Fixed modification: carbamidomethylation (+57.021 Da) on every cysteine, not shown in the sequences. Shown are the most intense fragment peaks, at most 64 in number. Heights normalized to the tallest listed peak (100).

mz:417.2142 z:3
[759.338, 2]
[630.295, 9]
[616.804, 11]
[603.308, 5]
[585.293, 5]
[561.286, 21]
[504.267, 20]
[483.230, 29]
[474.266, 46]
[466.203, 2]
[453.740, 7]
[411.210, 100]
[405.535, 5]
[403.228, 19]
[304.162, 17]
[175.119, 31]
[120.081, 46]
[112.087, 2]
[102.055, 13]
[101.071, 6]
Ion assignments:
* 175.12 = y1
* 304.16 = y2
* 403.23 = y3
* 474.27 = y4
* 603.31 = y5
* 453.74 = y7++
* 504.27 = y8++
* 561.29 = y9++
* 585.29 = y5-H2O
* 483.23 = b4-NH3
* 630.30 = b5-NH3
* 759.34 = b6-NH3
* 101.07 = a1
* 411.21 = prec-H2O+++
* 102.06 = E immonium
* 112.09 = R-NH3 immonium
* 120.08 = F immonium
Best hit: QNTRFEAVER
Certainty: 99%
Precursor mass error: -0.3 ppm; Intensity explained: 95%; Bonds covered: 8 of 9; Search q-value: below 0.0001; Protein match: Trigger factor (tig, Q88KJ1); Measured neutral mass: 1248.621 Da

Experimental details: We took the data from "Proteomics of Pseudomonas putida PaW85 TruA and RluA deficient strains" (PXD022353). The sample was obtained from Pseudomonas putida KT2440. Conditions of this sample: strain: PaW85 (KT2440 isogenic); material: whole cells; genotype: wild type; medium: M9 glucose + casamino acids; time: mid-log phase. Proteins were digested with trypsin. Instrument: LTQ Orbitrap XL.